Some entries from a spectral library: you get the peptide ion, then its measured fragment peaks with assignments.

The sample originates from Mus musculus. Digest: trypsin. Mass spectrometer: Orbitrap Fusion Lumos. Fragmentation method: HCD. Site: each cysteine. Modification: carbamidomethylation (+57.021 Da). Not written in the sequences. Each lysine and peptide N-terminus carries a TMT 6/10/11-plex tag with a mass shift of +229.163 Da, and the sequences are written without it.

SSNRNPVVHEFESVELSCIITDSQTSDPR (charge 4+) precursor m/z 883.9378
110.071	110	immonium H
120.081	107	immonium F
136.076	58	?
175.119	211	y1
178.224	647	?
185.092	75	?
230.170	452	intact tag
248.181	354	?
272.172	999	y2
376.276	139	?
433.298	56	?
450.577	108	b10+++
499.599	86	b11+++
542.310	132	b8++
542.613	59	b12+++
565.620	222	?
571.624	188	b13+++
598.643	68	?
610.839	196	b9++
635.686	60	?
636.352	80	?
647.662	121	b15+++
673.379	58	?
675.361	262	b10++
748.896	87	b11++
790.370	61	y7
799.419	57	?
813.416	159	b12++
847.927	112	b13-H2O++
848.429	146	b13-H2O++ 13C
856.932	156	b13++
897.465	58	b14-H2O++
905.396	84	y8
970.989	217	b15++
1006.446	106	y9
1028.032	84	?
1062.041	79	b17-H2O++
1083.611	76	b8
1119.531	91	y10
1232.614	65	y11
Conf.: near certain

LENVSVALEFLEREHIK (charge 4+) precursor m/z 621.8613
110.071	253	immonium H
120.081	218	immonium F
169.061	156	?
178.226	481	?
183.149	196	?
229.119	129	?
230.170	902	intact tag
240.098	171	?
241.082	115	?
248.181	243	?
343.254	164	b1
345.213	129	?
376.276	847	y1
394.748	203	?
413.131	147	?
472.297	133	b2
487.308	159	?
489.361	111	y2
490.319	112	?
505.297	143	?
505.319	574	?
571.366	129	?
572.861	234	?
586.341	419	b3
616.351	210	?
618.382	458	?
633.378	596	?
644.343	119	?
650.883	275	y8++
685.410	122	b4
689.419	999	?
715.406	212	y9++
754.433	166	b5-H2O
762.421	430	?
771.945	237	y10++
788.488	524	?
807.465	269	y11++
875.507	111	?
917.529	415	?
988.568	658	?
Conf.: near certain

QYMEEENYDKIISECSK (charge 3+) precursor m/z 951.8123
173.150	78	?
175.119	61	?
188.160	67	?
230.170	999	intact tag
248.181	153	?
330.234	106	a1
358.229	225	b1
376.276	158	y1
463.309	60	y2
493.298	75	a2
521.293	126	b2
596.325	67	?
623.339	131	y3
652.334	98	b3
711.924	126	y8++
733.536	72	?
734.538	86	?
752.380	66	y4
781.377	124	b4
839.416	221	y5
854.443	61	?
854.611	83	?
855.113	113	?
894.932	180	b10++
910.419	97	b5
919.127	103	?
1025.331	75	?
1025.534	139	?
1025.732	116	?
1025.934	68	?
1039.466	97	b6
1065.583	84	y7
1130.695	79	?
1131.699	177	?
1132.700	236	?
1153.505	101	b7
1203.741	67	?
1248.600	56	y16++
1348.658	63	?
1431.599	175	b9
Conf.: near certain

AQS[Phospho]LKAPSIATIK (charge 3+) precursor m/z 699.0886
110.071	212	?
120.081	140	?
178.222	440	?
230.170	789	intact tag
248.181	212	?
273.213	78	a1
301.208	102	b1
376.276	384	y1
430.250	107	?
484.818	119	b5-H3PO4++
489.360	124	y2
493.824	67	?
498.288	138	b3-H3PO4
506.340	102	?
515.345	67	?
520.336	155	b6-H3PO4++
529.343	65	?
543.334	102	?
569.325	60	b6++
590.408	139	y3
612.380	79	b8-H3PO4++
614.371	207	?
654.924	62	?
660.426	70	?
661.445	205	y4
666.430	999	parent-H3PO4+++
668.923	70	b9-H3PO4++
672.433	820	?
704.441	96	b10-H3PO4++
713.442	125	?
750.501	87	y10++
754.965	74	b11-H3PO4++
785.011	69	y11-H3PO4++
920.578	146	?
921.077	208	?
922.080	244	?
929.581	65	?
930.081	104	?
958.613	342	y7
1029.651	146	y8
Conf.: near certain

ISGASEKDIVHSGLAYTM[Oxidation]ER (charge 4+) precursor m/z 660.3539
110.071	279	immonium H
175.119	66	y1
178.224	140	?
225.098	37	int HS
230.170	184	intact tag
248.180	47	?
343.254	48	b1
361.183	53	?
445.204	37	?
487.308	57	b3
488.246	39	y4-CH4SO
532.644	55	b11+++
558.345	77	b4
561.654	42	b12+++
566.343	48	b7++
574.658	49	?
580.661	39	b13+++
580.996	62	b13+++ 13C
623.355	47	?
623.856	999	b8++
639.852	35	?
642.372	41	?
651.310	85	y5-CH4SO
666.400	49	?
680.398	432	b9++
715.308	50	y5
715.935	129	?
722.347	142	y6-CH4SO
729.932	395	b10++
774.420	35	b6
786.345	57	y6
835.431	43	y7-CH4SO
892.452	167	y8-CH4SO
904.456	47	?
956.451	45	y8
979.484	294	y9-CH4SO
1017.542	34	?
1043.480	69	y9
1092.588	36	?
1116.543	65	y10-CH4SO
Conf.: near certain

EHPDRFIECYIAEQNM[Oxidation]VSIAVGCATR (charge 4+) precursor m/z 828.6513
110.071	138	immonium H
120.081	109	immonium F
136.076	202	immonium Y
169.097	77	?
175.119	165	y1
178.221	999	?
178.228	90	?
211.144	73	?
230.170	536	intact tag
248.181	213	?
297.156	78	?
343.255	116	?
359.213	129	b1
376.276	239	?
471.899	77	b9+++
473.329	220	?
496.273	117	b2
563.947	72	b11+++
564.257	246	y5
627.328	141	b8++
661.839	152	?
663.325	286	y6
693.346	128	?
707.345	433	b9++
734.363	528	y7
739.356	82	?
757.036	142	?
774.879	290	?
788.876	627	b10++
831.421	107	?
845.419	506	b11++
847.446	231	y8
851.531	183	?
880.936	480	b12++
934.479	636	y9
945.458	200	b13++
1009.490	105	b14++
1033.548	234	y10
1066.510	104	b15++
1067.010	160	b15++ 13C
Conf.: near certain